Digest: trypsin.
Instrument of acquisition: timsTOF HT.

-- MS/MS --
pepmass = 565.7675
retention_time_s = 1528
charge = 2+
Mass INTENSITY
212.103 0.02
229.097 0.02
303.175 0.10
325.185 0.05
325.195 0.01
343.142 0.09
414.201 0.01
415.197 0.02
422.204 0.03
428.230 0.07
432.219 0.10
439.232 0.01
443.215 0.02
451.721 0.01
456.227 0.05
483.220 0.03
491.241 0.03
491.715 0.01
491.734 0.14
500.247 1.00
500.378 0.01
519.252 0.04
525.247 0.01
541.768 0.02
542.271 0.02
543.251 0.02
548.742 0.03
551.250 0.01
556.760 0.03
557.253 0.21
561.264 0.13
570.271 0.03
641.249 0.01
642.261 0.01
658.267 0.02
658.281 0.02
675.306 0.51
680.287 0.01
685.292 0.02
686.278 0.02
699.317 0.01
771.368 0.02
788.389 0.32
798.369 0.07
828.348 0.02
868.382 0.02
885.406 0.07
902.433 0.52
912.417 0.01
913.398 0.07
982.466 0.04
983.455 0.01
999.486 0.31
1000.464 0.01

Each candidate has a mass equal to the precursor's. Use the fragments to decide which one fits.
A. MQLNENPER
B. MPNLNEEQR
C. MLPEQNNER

B, peptide MPNLNEEQR. Per candidate, the matched b and y ions number 2 for A, 15 for B and 2 for C.

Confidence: 99%
Matched peaks: y2 at 303.175, y3 at 432.219, y4 at 561.264, y5 at 675.306, y6 at 788.389, y7 at 902.433, y7^2 at 451.721, y8 at 999.486, y8^2 at 500.247, b2 at 229.097, b3 at 343.142, b4 at 456.227, b5 at 570.271, b6 at 699.317, b7 at 828.348, y3-NH3 at 415.197, y4-H2O at 543.251, y5-NH3 at 658.281, y6-NH3 at 771.368, y7-NH3 at 885.406, y8-NH3 at 982.466, y8-H2O^2 at 491.241, y8-NH3^2 at 491.734, a4 at 428.230, prec-H2O^2 at 556.760, prec-NH3^2 at 557.253, int. PN at 212.103, int. PNL at 325.185, int. PNLN at 439.232